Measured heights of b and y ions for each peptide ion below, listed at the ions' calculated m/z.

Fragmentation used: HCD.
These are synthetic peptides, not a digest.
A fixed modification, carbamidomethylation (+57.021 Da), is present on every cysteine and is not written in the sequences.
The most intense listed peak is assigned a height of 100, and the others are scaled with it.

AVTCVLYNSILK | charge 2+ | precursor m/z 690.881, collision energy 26
(147.11 10%) (y_1+)
(171.11 29%) (b_2+)
(260.20 12%) (y_2+)
(272.16 16%) (b_3+)
(369.21 1%) (y_6++)
(373.28 3%) (y_3+)
(432.19 13%) (b_4+)
(460.31 9%) (y_4+)
(531.26 13%) (b_5+)
(555.30 14%) (y_9++)
(574.36 21%) (y_5+)
(605.83 42%) (y_10++)
(644.34 8%) (b_6+)
(655.36 2%) (y_11++)
(737.42 67%) (y_6+)
(807.41 3%) (b_7+)
(850.50 100%) (y_7+)
(921.45 1%) (b_8+)
(949.57 68%) (y_8+)
(1008.48 1%) (b_9+)
(1109.60 33%) (y_9+)
(1210.65 44%) (y_10+)

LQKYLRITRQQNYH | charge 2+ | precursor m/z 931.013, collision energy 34
(156.08 100%) (y_1+)
(242.15 40%) (b_2+)
(319.14 33%) (y_2+)
(370.24 12%) (b_3+)
(433.18 11%) (y_3+)
(533.31 30%) (b_4+)
(586.87 13%) (b_9++)
(650.90 14%) (b_10++)
(689.30 7%) (y_5+)
(714.93 22%) (b_11++)
(771.95 27%) (b_12++)
(802.49 21%) (b_6+)
(810.44 13%) (y_12++)
(853.48 33%) (b_13++)
(946.45 22%) (y_7+)
(1059.53 16%) (y_8+)
(1172.73 8%) (b_9+)

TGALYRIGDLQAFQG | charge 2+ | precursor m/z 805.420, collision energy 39
(159.08 37%) (b_2+)
(204.10 26%) (y_2+)
(230.11 47%) (b_3+)
(343.20 11%) (b_4+)
(351.17 5%) (y_3+)
(474.25 7%) (b_9++)
(506.26 4%) (b_5+)
(530.79 2%) (b_10++)
(594.82 1%) (b_11++)
(630.34 2%) (b_12++)
(662.36 21%) (b_6+)
(775.45 5%) (b_7+)
(832.47 5%) (b_8+)
(947.49 100%) (b_9+)
(948.48 28%) (y_9+)
(1060.58 23%) (b_10+)
(1104.58 3%) (y_10+)
(1188.64 20%) (b_11+)
(1259.67 13%) (b_12+)
(1267.64 3%) (y_11+)
(1406.74 4%) (b_13+)

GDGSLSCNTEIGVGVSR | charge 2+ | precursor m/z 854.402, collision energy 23
(175.12 8%) (y_1+)
(230.08 1%) (b_3+)
(262.15 35%) (y_2+)
(317.11 11%) (b_4+)
(361.22 7%) (y_3+)
(418.24 85%) (y_4+)
(430.19 21%) (b_5+)
(517.23 11%) (b_6+)
(517.31 11%) (y_5+)
(574.33 100%) (y_6+)
(639.81 7%) (y_12++)
(677.26 7%) (b_7+)
(687.41 43%) (y_7+)
(696.35 14%) (y_13++)
(739.87 5%) (y_14++)
(768.38 17%) (y_15++)
(791.30 6%) (b_8+)
(816.46 25%) (y_8+)
(825.89 3%) (y_16++)
(892.35 7%) (b_9+)
(917.51 22%) (y_9+)
(1021.39 14%) (b_10+)
(1031.55 26%) (y_10+)
(1134.47 26%) (b_11+)
(1191.58 40%) (y_11+)
(1278.61 70%) (y_12+)
(1290.56 27%) (b_13+)
(1391.69 7%) (y_13+)
(1446.65 7%) (b_15+)
(1533.68 2%) (b_16+)

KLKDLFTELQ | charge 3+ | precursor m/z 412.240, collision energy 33
(147.08 100%) (y_1+)
(242.19 7%) (b_2+)
(243.16 1%) (b_4++)
(260.16 6%) (y_2+)
(299.70 1%) (b_5++)
(370.28 5%) (b_3+)
(373.23 4%) (b_6++)
(423.76 10%) (b_7++)
(485.31 5%) (b_4+)
(488.28 11%) (b_8++)
(544.82 1%) (b_9++)
(598.39 10%) (b_5+)
(745.46 10%) (b_6+)
(846.51 6%) (b_7+)
(975.55 17%) (b_8+)
(1088.64 1%) (b_9+)

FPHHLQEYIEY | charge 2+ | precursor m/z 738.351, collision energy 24
(182.08 12%) (y_1+)
(311.12 18%) (y_2+)
(380.70 1%) (b_6++)
(382.19 1%) (b_3+)
(424.21 7%) (y_3+)
(445.22 6%) (b_7++)
(519.25 2%) (b_4+)
(526.75 52%) (b_8++)
(583.29 47%) (b_9++)
(587.27 3%) (y_4+)
(616.29 2%) (y_9++)
(632.33 5%) (b_5+)
(647.81 100%) (b_10++)
(716.31 2%) (y_5+)
(760.39 7%) (b_6+)
(844.37 1%) (y_6+)
(889.43 13%) (b_7+)
(1052.49 37%) (b_8+)
(1094.52 1%) (y_8+)
(1165.58 54%) (b_9+)
(1294.62 9%) (b_10+)

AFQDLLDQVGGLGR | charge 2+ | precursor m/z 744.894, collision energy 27
(175.12 4%) (y_1+)
(219.11 17%) (b_2+)
(232.14 25%) (y_2+)
(345.22 6%) (y_3+)
(347.17 15%) (b_3+)
(401.21 1%) (y_8++)
(402.25 17%) (y_4+)
(457.76 1%) (y_9++)
(459.27 77%) (y_5+)
(462.20 32%) (b_4+)
(514.30 1%) (y_10++)
(558.34 31%) (y_6+)
(575.28 29%) (b_5+)
(635.84 22%) (y_12++)
(686.39 32%) (y_7+)
(688.37 15%) (b_6+)
(709.38 4%) (y_13++)
(801.42 100%) (y_8+)
(803.39 6%) (b_7+)
(914.51 88%) (y_9+)
(931.45 6%) (b_8+)
(1027.59 25%) (y_10+)
(1030.52 8%) (b_9+)
(1087.54 1%) (b_10+)
(1142.62 47%) (y_11+)
(1144.56 1%) (b_11+)
(1257.65 2%) (b_12+)
(1270.68 12%) (y_12+)

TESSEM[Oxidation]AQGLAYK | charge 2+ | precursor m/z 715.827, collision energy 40
(147.11 62%) (y_1+)
(231.10 100%) (b_2+)
(310.18 53%) (y_2+)
(318.13 8%) (b_3+)
(381.21 60%) (y_3+)
(494.30 14%) (y_4+)
(551.32 52%) (y_5+)
(679.38 18%) (y_6+)
(750.41 34%) (y_7+)
(897.45 14%) (y_8+)
(1026.49 7%) (y_9+)

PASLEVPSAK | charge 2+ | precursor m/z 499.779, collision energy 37
(147.11 13%) (y_1+)
(169.10 33%) (b_2+)
(218.15 9%) (y_2+)
(256.13 22%) (b_3+)
(305.18 7%) (y_3+)
(372.22 1%) (y_7++)
(402.23 100%) (y_4+)
(498.26 7%) (b_5+)
(501.30 15%) (y_5+)
(597.32 5%) (b_6+)
(630.35 12%) (y_6+)
(743.43 5%) (y_7+)
(830.46 21%) (y_8+)
(901.50 17%) (y_9+)

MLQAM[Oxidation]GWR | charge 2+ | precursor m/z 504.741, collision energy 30
(175.12 16%) (y_1+)
(245.13 42%) (b_2+)
(283.13 4%) (y_4++)
(361.20 5%) (y_2+)
(373.19 14%) (b_3+)
(382.68 7%) (y_6++)
(418.22 27%) (y_3+)
(439.22 11%) (y_7++)
(444.23 5%) (b_4+)
(565.26 19%) (y_4+)
(636.29 76%) (y_5+)
(764.35 100%) (y_6+)
(877.43 23%) (y_7+)